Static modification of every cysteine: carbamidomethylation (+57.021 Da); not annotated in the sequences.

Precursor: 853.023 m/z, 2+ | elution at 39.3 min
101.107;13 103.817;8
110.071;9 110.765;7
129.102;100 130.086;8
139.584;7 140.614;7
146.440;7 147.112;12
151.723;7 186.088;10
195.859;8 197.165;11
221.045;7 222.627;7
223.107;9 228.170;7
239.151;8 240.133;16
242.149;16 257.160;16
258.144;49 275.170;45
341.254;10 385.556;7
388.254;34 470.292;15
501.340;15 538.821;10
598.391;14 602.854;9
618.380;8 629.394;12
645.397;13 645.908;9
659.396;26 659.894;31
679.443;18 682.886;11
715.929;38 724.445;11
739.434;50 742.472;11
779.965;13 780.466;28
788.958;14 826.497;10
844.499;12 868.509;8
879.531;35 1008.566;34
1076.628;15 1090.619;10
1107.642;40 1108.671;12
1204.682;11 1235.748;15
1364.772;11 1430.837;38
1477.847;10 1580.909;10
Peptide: KVIEKVQ(+0.98)HIQLLQK
Match probability: 0.99
Next best: none
Mods: deamidation on Q7
Molecular formula: C78H137N21O21
Theoretical neutral mass: 1704.0298 Da
Explained intensity: 82%
Cleavages seen: 13 of 13
Source protein: Fibrinogen alpha chain (FGA, P02671)
Location: 144-157
Protein's organism: Homo sapiens
Precursor neutral mass: 1704.031 Da
Identified fragments: a1 = 101.11 | imm(H) = 110.07 | y1-H2O = 129.10 | y1-NH3 = 130.09 | y1 = 147.11 | b2 = 228.17 | internal IQ = 242.15 | y2-H2O = 257.16 | y2-NH3 = 258.14 | y2 = 275.17 | b3 = 341.25 | y3 = 388.25 | b4 = 470.29 | y4 = 501.34 | b9²⁺ = 538.82 | b5 = 598.39 | b10²⁺ = 602.85 | y10²⁺ = 618.38 | y5 = 629.39 | b11²⁺ = 659.40 | b11²⁺ M+1 = 659.89 | b6-H2O = 679.44 | y11²⁺ = 682.89 | b12²⁺ = 715.93 | y12²⁺ = 739.43 | y6 = 742.47 | b13²⁺ = 779.97 | y13-NH3²⁺ = 780.47 | y13²⁺ = 788.96 | b7 = 826.50 | prec-NH3²⁺ = 844.50 | y7 = 879.53 | y8 = 1008.57 | b9 = 1076.63 | y9-NH3 = 1090.62 | y9 = 1107.64 | b10 = 1204.68 | y10 = 1235.75 | y11 = 1364.77 | b12 = 1430.84 | y12 = 1477.85

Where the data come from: Sample origin: Homo sapiens. The proteins had been digested by trypsin. Fragmentation type: HCD.